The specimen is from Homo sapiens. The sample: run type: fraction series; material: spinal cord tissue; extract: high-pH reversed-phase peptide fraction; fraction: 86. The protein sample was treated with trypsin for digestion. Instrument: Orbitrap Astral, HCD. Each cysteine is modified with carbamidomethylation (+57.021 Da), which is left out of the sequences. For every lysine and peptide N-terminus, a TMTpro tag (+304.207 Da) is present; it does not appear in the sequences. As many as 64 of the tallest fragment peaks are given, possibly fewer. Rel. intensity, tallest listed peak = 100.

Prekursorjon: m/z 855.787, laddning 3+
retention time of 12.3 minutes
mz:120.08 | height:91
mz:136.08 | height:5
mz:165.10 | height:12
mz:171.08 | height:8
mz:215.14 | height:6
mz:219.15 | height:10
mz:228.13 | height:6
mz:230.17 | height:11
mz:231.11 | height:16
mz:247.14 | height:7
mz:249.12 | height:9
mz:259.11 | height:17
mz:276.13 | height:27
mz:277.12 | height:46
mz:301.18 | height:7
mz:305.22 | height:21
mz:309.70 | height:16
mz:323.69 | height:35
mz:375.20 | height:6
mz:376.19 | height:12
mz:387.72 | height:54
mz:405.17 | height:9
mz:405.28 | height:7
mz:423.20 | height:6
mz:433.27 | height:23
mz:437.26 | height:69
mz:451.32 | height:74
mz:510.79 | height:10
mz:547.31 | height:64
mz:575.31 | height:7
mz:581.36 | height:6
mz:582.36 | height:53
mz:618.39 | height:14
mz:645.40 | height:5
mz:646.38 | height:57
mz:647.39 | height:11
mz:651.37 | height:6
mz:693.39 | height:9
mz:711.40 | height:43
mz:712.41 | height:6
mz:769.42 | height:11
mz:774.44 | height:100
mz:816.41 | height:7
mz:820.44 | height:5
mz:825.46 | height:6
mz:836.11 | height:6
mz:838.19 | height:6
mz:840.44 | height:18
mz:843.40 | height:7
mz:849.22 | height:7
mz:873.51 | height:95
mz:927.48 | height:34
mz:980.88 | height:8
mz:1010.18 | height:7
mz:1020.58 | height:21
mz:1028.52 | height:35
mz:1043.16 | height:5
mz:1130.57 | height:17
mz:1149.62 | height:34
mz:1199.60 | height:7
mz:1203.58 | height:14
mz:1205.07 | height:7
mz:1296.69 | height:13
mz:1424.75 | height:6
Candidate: QNVQVFEFQLTSEEMK, very high
Molecular formula: C102[13C]14H183N23[15N]4O35S
Calculated monoisotopic mass: 2564.3442 Da
Intensity explained: 70%
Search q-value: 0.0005
Peaks accounted for: b4 (774.44), b5 (873.51), Imm-F (120.08), y1 (451.32), b2 (547.31), b3 (646.38), y2 (582.36), internal-FE (277.12), y3 (711.40), y6 (1028.52), b7 (1149.62), y5 (927.48), internal-FQ (276.13), b1 (433.27), b6 (1020.58), tag ion (305.22), y4 (840.44), internal-FE-H2O (259.11), a3 (618.39), b8 (1296.69), internal-VFE (376.19), internal-VF-CO (219.15), y3-H2O (693.39), internal-FE-CO (249.12), internal-EFQ (405.17), a1 (405.28), internal-VF (247.14), internal-VQ (228.13), internal-LT (215.14), internal-QVF (375.20), b9 (1424.75)